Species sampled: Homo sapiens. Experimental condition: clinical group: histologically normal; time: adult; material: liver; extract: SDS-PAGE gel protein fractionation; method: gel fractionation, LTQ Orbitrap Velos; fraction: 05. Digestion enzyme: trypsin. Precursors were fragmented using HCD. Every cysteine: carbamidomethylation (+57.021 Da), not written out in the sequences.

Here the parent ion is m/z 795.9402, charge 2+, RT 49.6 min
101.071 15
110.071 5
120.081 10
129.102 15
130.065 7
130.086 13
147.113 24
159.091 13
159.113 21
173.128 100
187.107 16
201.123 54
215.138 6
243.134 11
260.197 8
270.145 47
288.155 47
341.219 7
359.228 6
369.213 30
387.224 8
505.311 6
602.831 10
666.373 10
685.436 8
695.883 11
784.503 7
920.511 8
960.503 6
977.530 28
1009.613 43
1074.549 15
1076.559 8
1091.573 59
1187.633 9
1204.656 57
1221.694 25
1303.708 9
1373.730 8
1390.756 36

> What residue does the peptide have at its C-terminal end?
Lysine, i.e. K.

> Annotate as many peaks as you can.
120.081 is imm. F, 129.102 is y1-H2O, 130.086 is y1-NH3, 147.113 is y1, 159.091 is imm. W, 159.113 is int VS-CO, 173.128 is a2, 187.107 is int VS, 201.123 is b2, 260.197 is y2, 270.145 is b3-H2O, 288.155 is b3, 359.228 is a4, 369.213 is b4-H2O, 387.224 is b4, 602.831 is y10^2, 695.883 is y12^2, 920.511 is y7, 960.503 is y8-NH3, 977.530 is y8, 1074.549 is y9-NH3, 1091.573 is y9, 1187.633 is y10-NH3, 1204.656 is y10, 1373.730 is y12-NH3, 1390.756 is y12

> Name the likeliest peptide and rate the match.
{"TVSVLNGGFRNWLK": "99%"}

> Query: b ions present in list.
b2, b3 and b4.

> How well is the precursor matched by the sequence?
Theory gives m/z 795.9412; the error is then -1.2 ppm.

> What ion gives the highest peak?
m/z 173.128 is identified as a2, representing the first 2 residues (TV), charge 1+, minus CO.

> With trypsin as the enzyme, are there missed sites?
Missed sites: 1, after R10.